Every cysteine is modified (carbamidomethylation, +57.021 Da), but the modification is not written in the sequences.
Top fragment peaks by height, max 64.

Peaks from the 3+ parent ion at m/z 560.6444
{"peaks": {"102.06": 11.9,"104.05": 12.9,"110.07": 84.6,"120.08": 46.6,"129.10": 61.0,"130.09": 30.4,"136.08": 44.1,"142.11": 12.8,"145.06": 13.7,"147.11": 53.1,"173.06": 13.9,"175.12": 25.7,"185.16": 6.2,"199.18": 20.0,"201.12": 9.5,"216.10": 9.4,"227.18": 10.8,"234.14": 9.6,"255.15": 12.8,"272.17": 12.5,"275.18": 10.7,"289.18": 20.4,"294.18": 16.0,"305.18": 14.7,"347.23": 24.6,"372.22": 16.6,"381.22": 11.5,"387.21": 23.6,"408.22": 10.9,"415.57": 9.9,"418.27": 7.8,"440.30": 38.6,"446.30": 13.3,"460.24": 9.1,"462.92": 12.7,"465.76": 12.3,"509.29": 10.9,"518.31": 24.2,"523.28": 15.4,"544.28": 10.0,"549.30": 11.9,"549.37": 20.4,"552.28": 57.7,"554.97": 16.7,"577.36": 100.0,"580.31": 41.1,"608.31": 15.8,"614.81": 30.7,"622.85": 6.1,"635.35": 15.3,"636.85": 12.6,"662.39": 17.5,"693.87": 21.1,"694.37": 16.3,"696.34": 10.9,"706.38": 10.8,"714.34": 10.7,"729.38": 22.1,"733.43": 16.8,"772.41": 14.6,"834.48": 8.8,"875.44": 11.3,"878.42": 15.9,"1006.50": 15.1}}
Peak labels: [(110.07, "immonium H"), (120.08, "immonium F"), (129.10, "y1-H2O"), (130.09, "y1-NH3"), (147.11, "y1"), (289.18, "b5²⁺"), (294.18, "y2"), (372.22, "b7-H2O²⁺"), (381.22, "b7²⁺"), (408.22, "y3"), (440.30, "b4"), (460.24, "y7²⁺"), (523.28, "b9²⁺"), (552.28, "y9²⁺"), (554.97, "prec-NH3³⁺"), (577.36, "b5"), (580.31, "b10²⁺"), (635.35, "y5"), (636.85, "b11²⁺"), (693.87, "b12²⁺"), (772.41, "y6"), (1006.50, "y8")]
Ranking: {"RVIAHPSFHNINFK": "99%"}
Monoisotopic mass: 1678.9056 Da
Matched intensity: 53%
Bonds covered: 10 of 13
Order not fixed by the main ion series: R1-A4

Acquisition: The biological material was derived from Homo sapiens. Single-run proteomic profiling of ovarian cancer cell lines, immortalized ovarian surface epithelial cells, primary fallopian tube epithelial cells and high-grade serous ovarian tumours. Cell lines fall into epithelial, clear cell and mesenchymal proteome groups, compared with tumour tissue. Enzymatic digestion was performed using trypsin. The technique used to fragment the peptides was HCD.